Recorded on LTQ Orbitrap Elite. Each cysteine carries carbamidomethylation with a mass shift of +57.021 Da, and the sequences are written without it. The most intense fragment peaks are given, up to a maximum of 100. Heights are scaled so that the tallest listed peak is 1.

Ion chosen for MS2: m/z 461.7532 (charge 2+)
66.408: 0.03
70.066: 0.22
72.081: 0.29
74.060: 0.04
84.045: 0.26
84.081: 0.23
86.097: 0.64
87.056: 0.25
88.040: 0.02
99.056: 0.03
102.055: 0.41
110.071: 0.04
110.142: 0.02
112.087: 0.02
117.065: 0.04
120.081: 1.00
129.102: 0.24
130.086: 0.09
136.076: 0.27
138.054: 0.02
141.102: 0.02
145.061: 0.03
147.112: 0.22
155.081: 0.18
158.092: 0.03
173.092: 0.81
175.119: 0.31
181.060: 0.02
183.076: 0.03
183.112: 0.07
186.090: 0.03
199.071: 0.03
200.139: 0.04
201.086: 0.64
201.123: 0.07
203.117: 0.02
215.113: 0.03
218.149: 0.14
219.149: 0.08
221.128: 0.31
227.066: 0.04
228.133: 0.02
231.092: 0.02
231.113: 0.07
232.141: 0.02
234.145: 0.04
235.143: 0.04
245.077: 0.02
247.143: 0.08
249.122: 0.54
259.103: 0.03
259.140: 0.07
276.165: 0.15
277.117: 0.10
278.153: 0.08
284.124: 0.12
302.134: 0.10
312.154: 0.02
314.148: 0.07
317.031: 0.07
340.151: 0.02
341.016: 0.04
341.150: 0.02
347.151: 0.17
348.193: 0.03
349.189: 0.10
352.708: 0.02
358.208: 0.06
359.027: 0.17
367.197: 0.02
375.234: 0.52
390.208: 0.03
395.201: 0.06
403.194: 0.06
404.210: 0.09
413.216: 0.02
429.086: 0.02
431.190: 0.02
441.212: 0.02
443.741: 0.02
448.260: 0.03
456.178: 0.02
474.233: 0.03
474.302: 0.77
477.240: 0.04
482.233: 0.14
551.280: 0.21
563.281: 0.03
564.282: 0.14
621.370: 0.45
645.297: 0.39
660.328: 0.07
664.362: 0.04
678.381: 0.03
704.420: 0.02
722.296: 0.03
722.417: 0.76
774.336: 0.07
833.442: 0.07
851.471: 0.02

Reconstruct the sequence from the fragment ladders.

The precursor, m/z 461.7532 with charge state 2+, has neutral mass 921.492 Da.

The y-ion series, read from the C-terminus, with a start of 19.018 (water plus a proton):
y1 175.119: +156.101 = R
y2 276.165: +101.046 = T
y3 375.234: +99.069 = V
y4 474.302: +99.068 = V
y5 621.370: +147.068 = F
y6 722.417: +101.047 = T
Difference between MH+ and the last y ion: 200.08 = a gap that could be A + E

The b series is read from the N-terminus and starts from a proton (1.007):
b2 201.086: +200.079 = a gap that could be A + E
b3 302.134: +101.048 = T

So far the sequence reads <gap 200.079>TFVVTR, with masses in place of the unread parts.

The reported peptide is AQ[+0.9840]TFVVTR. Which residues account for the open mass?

The gap of 200.079 is AQ[+0.9840], calculated 200.080.
The whole peptide comes to 921.492 Da, against 921.492 measured.

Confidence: secure
Identified fragments:
y1: 175.12
y2: 276.17
y3: 375.23
y4: 474.30
y5: 621.37
y6: 722.42
b2: 201.09
b3: 302.13
y1-NH3: 158.09
y2-NH3: 259.14
y3-NH3: 358.21
y6-H2O++: 352.71
y7-H2O: 833.44
b2-H2O: 183.08
b3-H2O: 284.12
b4-H2O: 431.19
a2: 173.09
internal-VT-H2O: 183.11
internal-VT: 201.12
internal-FV-CO: 219.15
internal-TF-CO: 221.13
internal-Q[+0.9840]T: 231.09
internal-TF-H2O: 231.11
internal-FV: 247.14
internal-TF: 249.12
internal-TFV: 348.19
internal-Q[+0.9840]TFV: 477.24
immonium V: 72.08
immonium T: 74.06
immonium R-NH3: 112.09
immonium F: 120.08